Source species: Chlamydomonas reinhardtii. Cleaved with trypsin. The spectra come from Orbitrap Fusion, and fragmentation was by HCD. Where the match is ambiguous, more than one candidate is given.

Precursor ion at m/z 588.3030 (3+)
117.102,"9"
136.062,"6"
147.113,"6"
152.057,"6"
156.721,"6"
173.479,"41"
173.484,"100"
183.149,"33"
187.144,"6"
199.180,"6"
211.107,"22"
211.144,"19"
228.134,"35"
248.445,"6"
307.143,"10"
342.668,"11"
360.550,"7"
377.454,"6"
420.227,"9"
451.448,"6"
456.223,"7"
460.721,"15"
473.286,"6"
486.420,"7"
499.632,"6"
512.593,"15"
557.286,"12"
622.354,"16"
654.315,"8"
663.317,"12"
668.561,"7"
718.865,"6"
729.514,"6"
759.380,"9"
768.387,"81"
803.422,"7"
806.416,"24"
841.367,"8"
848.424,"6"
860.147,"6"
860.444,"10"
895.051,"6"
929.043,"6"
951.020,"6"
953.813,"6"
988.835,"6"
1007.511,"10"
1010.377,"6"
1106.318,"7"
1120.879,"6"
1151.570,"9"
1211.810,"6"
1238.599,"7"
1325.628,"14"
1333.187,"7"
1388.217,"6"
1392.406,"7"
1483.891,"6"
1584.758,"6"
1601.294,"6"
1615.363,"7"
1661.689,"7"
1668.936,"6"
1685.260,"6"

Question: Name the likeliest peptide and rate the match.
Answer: VQPLSSGSFGFVHLC(cam)K, 0.99

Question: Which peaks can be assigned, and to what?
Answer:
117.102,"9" n/a
136.062,"6" n/a
147.113,"6" y(1)+
152.057,"6" n/a
156.721,"6" n/a
173.479,"41" n/a
173.484,"100" n/a
183.149,"33" n/a
187.144,"6" n/a
199.180,"6" n/a
211.107,"22" b(2)-NH3+
211.144,"19" n/a
228.134,"35" b(2)+
248.445,"6" n/a
307.143,"10" y(2)+
342.668,"11" n/a
360.550,"7" n/a
377.454,"6" n/a
420.227,"9" y(3)+
451.448,"6" n/a
456.223,"7" n/a
460.721,"15" n/a
473.286,"6" n/a
486.420,"7" n/a
499.632,"6" n/a
512.593,"15" y(14)+++
557.286,"12" y(4)+
622.354,"16" n/a
654.315,"8" y(12)-H2O++
663.317,"12" y(12)++
668.561,"7" n/a
718.865,"6" n/a
729.514,"6" n/a
759.380,"9" y(14)-H2O++
768.387,"81" y(14)++
803.422,"7" y(6)+
806.416,"24" n/a
841.367,"8" n/a
848.424,"6" n/a
860.147,"6" n/a
860.444,"10" y(7)+
895.051,"6" n/a
929.043,"6" n/a
951.020,"6" n/a
953.813,"6" n/a
988.835,"6" n/a
1007.511,"10" y(8)+
1010.377,"6" n/a
1106.318,"7" n/a
1120.879,"6" n/a
1151.570,"9" y(10)+
1211.810,"6" n/a
1238.599,"7" y(11)+
1325.628,"14" y(12)+
1333.187,"7" n/a
1388.217,"6" n/a
1392.406,"7" n/a
1483.891,"6" n/a
1584.758,"6" n/a
1601.294,"6" n/a
1615.363,"7" n/a
1661.689,"7" n/a
1668.936,"6" n/a
1685.260,"6" n/a